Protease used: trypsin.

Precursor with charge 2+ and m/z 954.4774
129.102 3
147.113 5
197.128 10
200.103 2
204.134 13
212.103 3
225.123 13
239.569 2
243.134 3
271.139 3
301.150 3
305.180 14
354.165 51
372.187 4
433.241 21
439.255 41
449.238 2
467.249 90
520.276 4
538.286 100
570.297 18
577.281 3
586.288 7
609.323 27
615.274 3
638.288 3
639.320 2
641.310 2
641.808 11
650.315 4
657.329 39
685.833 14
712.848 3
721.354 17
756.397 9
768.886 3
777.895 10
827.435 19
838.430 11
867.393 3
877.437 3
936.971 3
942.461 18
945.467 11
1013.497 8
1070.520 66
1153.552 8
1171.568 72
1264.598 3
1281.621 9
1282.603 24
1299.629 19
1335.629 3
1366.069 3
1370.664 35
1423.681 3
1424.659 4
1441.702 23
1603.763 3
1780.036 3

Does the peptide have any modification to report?
Yes. Modification entry: cyclisation to pyroglutamate on the N-terminus.

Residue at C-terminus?
Lysine (K).

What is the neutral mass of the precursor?
Take the m/z, subtract 1.00728, multiply what remains by 2, and you get 1906.940 Da.

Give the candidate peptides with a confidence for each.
{"[Gln->pyro-Glu]-QIEIAAQTGADAVSHGATGK": "confident"}

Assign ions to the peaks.
147.113 is y1 | 204.134 is y2 | 305.180 is y3 | 433.241 is y5 | 570.297 is y6 | 657.329 is y7 | 756.397 is y8 | 827.435 is y9 | 942.461 is y10 | 1013.497 is y11 | 1070.520 is y12 | 1171.568 is y13 | 586.288 is y13++ | 1299.629 is y14 | 650.315 is y14++ | 1370.664 is y15 | 685.833 is y15++ | 1441.702 is y16 | 721.354 is y16++ | 777.895 is y17++ | 225.123 is b2 | 354.165 is b3 | 467.249 is b4 | 538.286 is b5 | 609.323 is b6 | 838.430 is b8 | 1603.763 is b17 | 129.102 is y1-H2O | 639.320 is y7-H2O | 1153.552 is y13-H2O | 577.281 is y13-H2O++ | 1281.621 is y14-H2O | 1282.603 is y14-NH3 | 641.310 is y14-H2O++ | 641.808 is y14-NH3++ | 1423.681 is y16-H2O | 768.886 is y17-H2O++ | 449.238 is b4-H2O | 520.276 is b5-H2O | 877.437 is b9-H2O | 197.128 is a2 | 439.255 is a4 | 945.467 is p-H2O++ | 200.103 is int(AQ) | 243.134 is int(IE) | 271.139 is int(AAQ) | 301.150 is int(AQT) | 372.187 is int(AAQT)